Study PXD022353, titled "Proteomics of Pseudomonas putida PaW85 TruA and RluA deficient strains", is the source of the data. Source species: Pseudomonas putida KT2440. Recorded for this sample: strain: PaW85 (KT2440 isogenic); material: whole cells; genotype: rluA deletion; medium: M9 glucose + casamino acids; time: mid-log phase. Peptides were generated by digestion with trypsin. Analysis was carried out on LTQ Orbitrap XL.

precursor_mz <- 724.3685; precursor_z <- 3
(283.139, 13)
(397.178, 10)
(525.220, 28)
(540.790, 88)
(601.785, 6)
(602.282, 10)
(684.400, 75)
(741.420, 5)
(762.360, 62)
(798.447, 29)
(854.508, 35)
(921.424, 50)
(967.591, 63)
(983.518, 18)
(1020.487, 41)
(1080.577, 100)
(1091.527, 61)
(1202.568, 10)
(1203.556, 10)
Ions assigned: 684.400 [y6]; 798.447 [y7 +N]; 983.518 [y9 +GQ]; 1080.577 [y10 +P]; 540.790 [y10(2+)]; 525.220 [b5]; 921.424 [b9]; 1020.487 [b10 +V]; 1091.527 [b11 +A]; 283.139 [PGQ internal]; 397.178 [PGQN internal]
What it could be:
* MNAAHPEVAVAPGQNPGELLR [0.90]
PTMs: none; Elemental formula: C93H151N29O29S; Matched intensity: 72%; Bonds covered: 7 of 20; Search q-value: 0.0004; Organism: Pseudomonas putida; Precursor neutral mass: 2170.084 Da; Residues whose order the peaks leave open: M1-H5, P6-A9, G13-Q14, P16-R21